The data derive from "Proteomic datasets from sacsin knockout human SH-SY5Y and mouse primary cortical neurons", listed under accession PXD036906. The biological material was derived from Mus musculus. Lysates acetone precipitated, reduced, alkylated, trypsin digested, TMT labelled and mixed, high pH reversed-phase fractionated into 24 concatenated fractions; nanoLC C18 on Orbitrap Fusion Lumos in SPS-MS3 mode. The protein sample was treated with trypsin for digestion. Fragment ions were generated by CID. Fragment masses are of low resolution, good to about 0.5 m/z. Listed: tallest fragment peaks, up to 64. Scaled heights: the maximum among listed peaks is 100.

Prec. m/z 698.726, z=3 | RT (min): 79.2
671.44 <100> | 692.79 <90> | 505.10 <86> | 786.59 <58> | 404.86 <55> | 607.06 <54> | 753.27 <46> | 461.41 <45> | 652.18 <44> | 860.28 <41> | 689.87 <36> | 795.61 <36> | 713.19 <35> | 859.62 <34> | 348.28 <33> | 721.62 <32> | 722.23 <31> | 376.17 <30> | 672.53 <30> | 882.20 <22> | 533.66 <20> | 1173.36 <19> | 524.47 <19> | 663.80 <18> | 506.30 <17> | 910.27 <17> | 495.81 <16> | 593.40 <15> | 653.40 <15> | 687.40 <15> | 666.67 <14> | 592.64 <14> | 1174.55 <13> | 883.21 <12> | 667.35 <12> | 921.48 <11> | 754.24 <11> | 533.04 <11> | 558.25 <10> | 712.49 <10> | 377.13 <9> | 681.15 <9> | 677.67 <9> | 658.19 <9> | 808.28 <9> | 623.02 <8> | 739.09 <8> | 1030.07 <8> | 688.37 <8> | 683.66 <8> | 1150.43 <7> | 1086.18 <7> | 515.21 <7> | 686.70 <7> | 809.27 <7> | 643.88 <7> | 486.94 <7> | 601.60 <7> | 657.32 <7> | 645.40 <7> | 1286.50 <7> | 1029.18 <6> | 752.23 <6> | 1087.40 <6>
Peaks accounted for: [(376.17, "y1"), (505.10, "y2"), (652.18, "y3"), (753.27, "y4"), (515.21, "y6^2"), (1173.36, "y8"), (1286.50, "y9"), (643.88, "y9^2"), (558.25, "b3"), (348.28, "b4^2"), (808.28, "b5"), (404.86, "b5^2"), (921.48, "b6"), (461.41, "b6^2"), (533.66, "b8^2"), (607.06, "b9^2"), (671.44, "b10^2"), (721.62, "b11^2"), (795.61, "b12^2"), (860.28, "b13^2"), (495.81, "b7-H2O^2"), (882.20, "y5 or y13^2"), (692.79, "prec-H2O^3"), (377.13, "y1 isotope"), (506.30, "y2 isotope"), (754.24, "y4 isotope"), (1174.55, "y8 isotope")]
Peptide matches:
1) [+229.1629]-TLNHLISGFETFEK[+229.1629] 0.99
Chemical formula: C91[13C]8H154N20[15N]2O27
Calculated monoisotopic mass: 2093.1563 Da
Explained intensity: 62%
Bond coverage: 10 of 13
Protein match: Endoribonuclease Dicer (Dicer1, Q8R418)
Protein positions: 1652-1665
Species: Mus musculus
Neutral mass: 2093.156 Da
Order taken from the database: T1-N3, S7-G8